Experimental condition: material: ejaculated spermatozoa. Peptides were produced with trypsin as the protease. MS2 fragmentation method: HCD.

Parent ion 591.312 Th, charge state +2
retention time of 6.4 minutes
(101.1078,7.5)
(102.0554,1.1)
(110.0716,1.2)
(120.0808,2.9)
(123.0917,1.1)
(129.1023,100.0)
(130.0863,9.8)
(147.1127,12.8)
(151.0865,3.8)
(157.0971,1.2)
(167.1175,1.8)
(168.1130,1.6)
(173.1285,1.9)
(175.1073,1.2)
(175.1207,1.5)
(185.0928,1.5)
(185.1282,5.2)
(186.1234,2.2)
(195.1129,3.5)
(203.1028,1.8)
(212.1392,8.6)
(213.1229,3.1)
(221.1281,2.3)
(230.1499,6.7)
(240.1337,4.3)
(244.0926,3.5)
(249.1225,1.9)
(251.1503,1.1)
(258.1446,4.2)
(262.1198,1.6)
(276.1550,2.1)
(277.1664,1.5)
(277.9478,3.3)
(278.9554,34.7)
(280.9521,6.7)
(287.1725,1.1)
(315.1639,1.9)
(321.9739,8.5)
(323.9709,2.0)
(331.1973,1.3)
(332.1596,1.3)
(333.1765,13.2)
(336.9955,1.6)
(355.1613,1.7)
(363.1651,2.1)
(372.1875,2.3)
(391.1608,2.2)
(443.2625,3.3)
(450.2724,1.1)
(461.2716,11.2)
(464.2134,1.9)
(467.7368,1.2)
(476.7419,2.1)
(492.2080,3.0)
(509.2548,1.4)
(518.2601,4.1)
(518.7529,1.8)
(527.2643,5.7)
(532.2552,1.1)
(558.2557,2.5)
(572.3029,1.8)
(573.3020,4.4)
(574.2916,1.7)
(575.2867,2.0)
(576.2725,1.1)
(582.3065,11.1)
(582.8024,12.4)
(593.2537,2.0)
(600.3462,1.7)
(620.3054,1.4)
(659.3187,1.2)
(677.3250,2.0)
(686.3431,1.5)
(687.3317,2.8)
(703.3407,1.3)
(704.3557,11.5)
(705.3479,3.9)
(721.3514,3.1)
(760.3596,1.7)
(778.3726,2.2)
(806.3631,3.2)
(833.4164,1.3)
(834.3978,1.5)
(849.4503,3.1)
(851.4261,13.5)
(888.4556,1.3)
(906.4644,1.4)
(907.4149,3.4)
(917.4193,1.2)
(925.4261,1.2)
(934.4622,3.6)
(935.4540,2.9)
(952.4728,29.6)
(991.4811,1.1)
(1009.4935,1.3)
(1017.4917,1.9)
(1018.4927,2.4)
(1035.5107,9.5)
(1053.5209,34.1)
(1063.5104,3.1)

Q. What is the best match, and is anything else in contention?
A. KTTFNEKGEK, probability 0.99

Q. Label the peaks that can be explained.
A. {"147.1127": "y1", "276.1550": "y2", "333.1765": "y3", "461.2716": "y4", "704.3557": "y6", "851.4261": "y7", "952.4728": "y8", "476.7419": "y8(2+)", "1053.5209": "y9", "527.2643": "y9(2+)", "230.1499": "b2", "331.1973": "b3", "721.3514": "b6", "849.4503": "b7", "906.4644": "b8", "1035.5107": "b9", "518.2601": "b9(2+)", "129.1023": "y1-H2O", "130.0863": "y1-NH3", "258.1446": "y2-H2O", "315.1639": "y3-H2O", "443.2625": "y4-H2O", "572.3029": "y5-H2O", "686.3431": "y6-H2O", "687.3317": "y6-NH3", "833.4164": "y7-H2O", "834.3978": "y7-NH3", "934.4622": "y8-H2O", "935.4540": "y8-NH3", "467.7368": "y8-H2O(2+)", "518.7529": "y9-NH3(2+)", "212.1392": "b2-H2O", "213.1229": "b2-NH3", "575.2867": "b5-NH3", "703.3407": "b6-H2O", "888.4556": "b8-H2O", "1017.4917": "b9-H2O", "1018.4927": "b9-NH3", "509.2548": "b9-H2O(2+)", "101.1078": "a1", "582.3065": "prec-H2O(2+)", "582.8024": "prec-NH3(2+)", "175.1073": "int TT-CO", "185.0928": "int TT-H2O", "186.1234": "int KG", "203.1028": "int TT", "221.1281": "int TF-CO", "244.0926": "int NE", "249.1225": "int TF", "262.1198": "int FN", "363.1651": "int TFN", "372.1875": "int NEK", "391.1608": "int FNE", "464.2134": "int TTFN", "492.2080": "int TFNE", "102.0554": "imm E", "120.0808": "imm F"}

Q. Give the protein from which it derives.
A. Cylicin-1 (CYLC1, P35663), residues 585 to 594.

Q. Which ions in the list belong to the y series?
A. y1, y2, y3, y4, y6, y7, y8 and y9.